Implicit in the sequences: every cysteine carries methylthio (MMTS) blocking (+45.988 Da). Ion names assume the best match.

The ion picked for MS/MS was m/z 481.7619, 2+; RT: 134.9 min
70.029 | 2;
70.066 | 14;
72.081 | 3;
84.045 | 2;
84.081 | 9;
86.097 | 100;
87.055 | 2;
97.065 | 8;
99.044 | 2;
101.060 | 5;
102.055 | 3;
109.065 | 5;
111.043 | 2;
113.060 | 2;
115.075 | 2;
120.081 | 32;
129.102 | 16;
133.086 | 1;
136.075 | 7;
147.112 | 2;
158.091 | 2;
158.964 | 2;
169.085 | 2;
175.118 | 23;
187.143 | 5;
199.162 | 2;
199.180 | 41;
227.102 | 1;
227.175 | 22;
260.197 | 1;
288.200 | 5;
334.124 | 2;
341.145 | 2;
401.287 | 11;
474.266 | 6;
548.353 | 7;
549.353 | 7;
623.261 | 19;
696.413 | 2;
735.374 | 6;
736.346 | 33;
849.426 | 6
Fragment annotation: 175.118 y1, 474.266 y4, 623.261 y5, 736.346 y6, 849.426 y7, 227.175 b2, 158.091 y1-NH3, 199.180 a2, 334.124 int LCA, 86.097 immonium L/I
First choice: LLLCALDR 0.99
PTMs: only the fixed ones
Theoretical neutral mass: 961.5089 Da
Mass error: +0.4 ppm
Intensity explained: 60%
Source protein: DNA-directed RNA polymerase II subunit RPB2 (RPB2, P08518)
Protein positions: 385-392
Residues whose order the peaks leave open: A5-D7

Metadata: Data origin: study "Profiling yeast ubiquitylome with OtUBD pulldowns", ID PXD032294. The sample was taken from Saccharomyces cerevisiae. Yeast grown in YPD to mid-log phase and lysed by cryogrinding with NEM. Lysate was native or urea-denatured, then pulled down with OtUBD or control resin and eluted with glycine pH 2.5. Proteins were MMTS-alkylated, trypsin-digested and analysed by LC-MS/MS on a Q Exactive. Sample conditions: material: whole cell lysate, affinity pulldown eluate; medium: YPD; time: mid-exponential phase. Protein digestion was performed with trypsin. Acquisition was done on Q Exactive.